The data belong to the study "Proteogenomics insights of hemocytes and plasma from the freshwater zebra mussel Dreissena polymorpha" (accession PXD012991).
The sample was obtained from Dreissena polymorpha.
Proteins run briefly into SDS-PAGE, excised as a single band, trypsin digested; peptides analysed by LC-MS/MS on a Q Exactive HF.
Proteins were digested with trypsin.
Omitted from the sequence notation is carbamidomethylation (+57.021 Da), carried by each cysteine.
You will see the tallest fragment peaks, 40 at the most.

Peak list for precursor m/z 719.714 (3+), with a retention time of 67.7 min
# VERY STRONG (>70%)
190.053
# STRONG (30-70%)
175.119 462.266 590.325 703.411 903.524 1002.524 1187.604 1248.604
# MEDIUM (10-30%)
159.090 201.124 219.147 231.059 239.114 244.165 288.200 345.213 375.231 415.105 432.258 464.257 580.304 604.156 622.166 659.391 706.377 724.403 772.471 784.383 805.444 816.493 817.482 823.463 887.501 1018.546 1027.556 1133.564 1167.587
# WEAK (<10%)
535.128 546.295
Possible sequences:
* LFREILDDQGFVEIHTPK - 0.99
Modifications: none
Molecular formula: C99H153N25O29
Matched intensity: 28%
Bonds covered: 10 of 17
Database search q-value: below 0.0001
Protein: Aspartate--tRNA ligase, cytoplasmic (DPMN_074193, A0A9D3YEV3)
Location: 230-247
Precursor neutral mass: 2156.120 Da
Ion assignments:
y2: 244.165
y3: 345.213
y4-H2O: 464.257
b5: 659.391
y6: 724.403
b6: 772.471
y7: 823.463
b7: 887.501
b8: 1002.524
y9: 1027.556
b10: 1187.604